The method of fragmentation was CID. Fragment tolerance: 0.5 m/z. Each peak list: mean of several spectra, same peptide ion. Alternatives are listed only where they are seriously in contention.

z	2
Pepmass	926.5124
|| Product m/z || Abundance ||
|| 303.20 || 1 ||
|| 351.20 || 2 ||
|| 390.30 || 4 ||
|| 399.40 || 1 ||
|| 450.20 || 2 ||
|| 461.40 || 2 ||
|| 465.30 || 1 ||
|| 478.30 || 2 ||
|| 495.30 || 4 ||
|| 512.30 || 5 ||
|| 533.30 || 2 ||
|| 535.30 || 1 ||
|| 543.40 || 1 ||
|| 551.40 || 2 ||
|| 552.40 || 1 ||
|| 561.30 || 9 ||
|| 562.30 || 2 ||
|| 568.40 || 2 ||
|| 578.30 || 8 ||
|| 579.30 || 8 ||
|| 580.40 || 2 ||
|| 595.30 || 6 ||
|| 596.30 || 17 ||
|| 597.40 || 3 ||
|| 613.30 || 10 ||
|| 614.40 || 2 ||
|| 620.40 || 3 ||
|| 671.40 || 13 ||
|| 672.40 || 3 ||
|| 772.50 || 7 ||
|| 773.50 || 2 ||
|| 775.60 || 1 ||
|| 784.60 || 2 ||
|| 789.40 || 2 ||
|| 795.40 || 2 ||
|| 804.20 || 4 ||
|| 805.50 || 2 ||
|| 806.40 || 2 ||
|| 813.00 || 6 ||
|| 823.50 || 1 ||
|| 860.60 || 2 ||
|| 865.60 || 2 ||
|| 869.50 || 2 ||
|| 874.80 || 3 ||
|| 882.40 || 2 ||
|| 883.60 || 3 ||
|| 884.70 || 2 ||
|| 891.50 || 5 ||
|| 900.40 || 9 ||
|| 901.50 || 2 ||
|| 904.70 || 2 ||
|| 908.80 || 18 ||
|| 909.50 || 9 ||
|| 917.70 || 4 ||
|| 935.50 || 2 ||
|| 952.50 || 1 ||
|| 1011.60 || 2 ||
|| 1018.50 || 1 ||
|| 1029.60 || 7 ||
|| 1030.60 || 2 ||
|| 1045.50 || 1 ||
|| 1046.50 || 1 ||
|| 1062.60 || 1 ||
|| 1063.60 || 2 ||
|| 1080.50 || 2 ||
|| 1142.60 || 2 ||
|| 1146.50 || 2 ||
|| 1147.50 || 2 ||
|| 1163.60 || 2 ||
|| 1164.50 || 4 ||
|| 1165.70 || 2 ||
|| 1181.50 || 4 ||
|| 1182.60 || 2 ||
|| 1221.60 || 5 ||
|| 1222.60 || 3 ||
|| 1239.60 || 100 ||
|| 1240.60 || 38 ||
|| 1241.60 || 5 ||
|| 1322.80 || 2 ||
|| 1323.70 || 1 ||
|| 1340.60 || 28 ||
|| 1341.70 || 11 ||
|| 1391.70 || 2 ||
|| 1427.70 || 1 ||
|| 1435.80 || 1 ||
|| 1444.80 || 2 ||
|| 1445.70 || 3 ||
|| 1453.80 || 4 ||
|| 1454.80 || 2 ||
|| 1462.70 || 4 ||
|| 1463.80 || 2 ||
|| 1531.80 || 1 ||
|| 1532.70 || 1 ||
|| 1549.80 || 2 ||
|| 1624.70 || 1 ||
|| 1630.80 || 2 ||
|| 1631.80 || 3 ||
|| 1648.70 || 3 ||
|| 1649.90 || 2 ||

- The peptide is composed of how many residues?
  The peptide is 18 residues long.

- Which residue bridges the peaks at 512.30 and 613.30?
  Observed difference: 101.00. Matching residue: threonine (T). Residue mass: 101.05.

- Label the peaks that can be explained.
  [(390.30, "y4"), (461.40, "y5"), (671.40, "y7"), (772.50, "y8"), (900.40, "y9"), (1029.60, "y10"), (1239.60, "y12"), (620.40, "y12^2"), (1340.60, "y13"), (1453.80, "y14"), (813.00, "y16^2"), (869.50, "y17^2"), (512.30, "b5"), (613.30, "b6"), (1080.50, "b10"), (1181.50, "b11"), (1462.70, "b14"), (1648.70, "b16"), (883.60, "y9-NH3"), (1221.60, "y12-H2O"), (495.30, "b5-NH3"), (595.30, "b6-H2O"), (596.30, "b6-NH3"), (806.40, "b8-NH3"), (1063.60, "b10-NH3"), (1163.60, "b11-H2O"), (1164.50, "b11-NH3"), (1444.80, "b14-H2O"), (1445.70, "b14-NH3"), (1630.80, "b16-H2O"), (1631.80, "b16-NH3"), (917.70, "parent-H2O^2"), (597.40, "b6-NH3+i"), (614.40, "b6+i"), (672.40, "y7+i"), (773.50, "y8+i"), (884.70, "y9-NH3+i"), (901.50, "y9+i"), (1030.60, "y10+i"), (1165.70, "b11-NH3+i"), (1182.60, "b11+i"), (1240.60, "y12+i"), (1341.70, "y13+i"), (1454.80, "y14+i"), (1463.80, "b14+i")]

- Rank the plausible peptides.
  {"NLGNLTPLEQTPLASVGK": "99%"}

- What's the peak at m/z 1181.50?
  Ion b11 is the peak at m/z 1181.50: the first 11 residues (NLGNLTPLEQT), charge 1+.

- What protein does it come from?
  Meiotically up-regulated gene 64 protein (mug64, Q10253), residues 99 to 116.

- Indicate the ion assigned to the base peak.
  It is y12 at m/z 1239.60: the last 12 residues (PLEQTPLASVGK), charge 1+.